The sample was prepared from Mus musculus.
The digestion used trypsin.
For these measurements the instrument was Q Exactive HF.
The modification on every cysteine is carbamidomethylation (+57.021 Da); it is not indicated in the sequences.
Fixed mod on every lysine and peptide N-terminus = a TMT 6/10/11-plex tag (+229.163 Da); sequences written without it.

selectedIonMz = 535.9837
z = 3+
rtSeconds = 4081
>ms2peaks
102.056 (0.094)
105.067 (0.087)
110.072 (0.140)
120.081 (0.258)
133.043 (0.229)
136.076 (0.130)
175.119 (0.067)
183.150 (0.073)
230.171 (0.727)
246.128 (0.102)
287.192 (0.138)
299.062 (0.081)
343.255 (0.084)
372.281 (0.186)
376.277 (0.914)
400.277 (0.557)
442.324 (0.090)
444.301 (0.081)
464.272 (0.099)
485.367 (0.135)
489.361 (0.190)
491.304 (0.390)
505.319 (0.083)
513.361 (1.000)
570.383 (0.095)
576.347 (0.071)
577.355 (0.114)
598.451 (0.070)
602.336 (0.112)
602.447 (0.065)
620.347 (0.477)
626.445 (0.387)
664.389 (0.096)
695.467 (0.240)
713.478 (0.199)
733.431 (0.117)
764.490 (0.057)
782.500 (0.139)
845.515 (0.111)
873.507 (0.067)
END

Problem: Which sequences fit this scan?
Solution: GLLLSCIEDK
Chance of being right: 99%

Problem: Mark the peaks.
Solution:
m/z 102.056: imm E
m/z 133.043: imm C(cam)
m/z 230.171: cleaved tag
m/z 287.192: b1
m/z 372.281: a2
m/z 376.277: y1
m/z 400.277: b2
m/z 485.367: a3
m/z 491.304: y2
m/z 513.361: b3
m/z 598.451: a4
m/z 602.336: y3-H2O
m/z 620.347: y3
m/z 626.445: b4
m/z 695.467: b5-H2O
m/z 713.478: b5
m/z 733.431: y4
m/z 845.515: a6
m/z 873.507: b6

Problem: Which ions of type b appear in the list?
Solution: b1, b2, b3, b4, b5 and b6.

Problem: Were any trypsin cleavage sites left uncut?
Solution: Zero.

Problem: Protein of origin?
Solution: 2-oxoisovalerate dehydrogenase subunit beta, mitochondrial (Bckdhb, Q6P3A8), residues 221 to 230.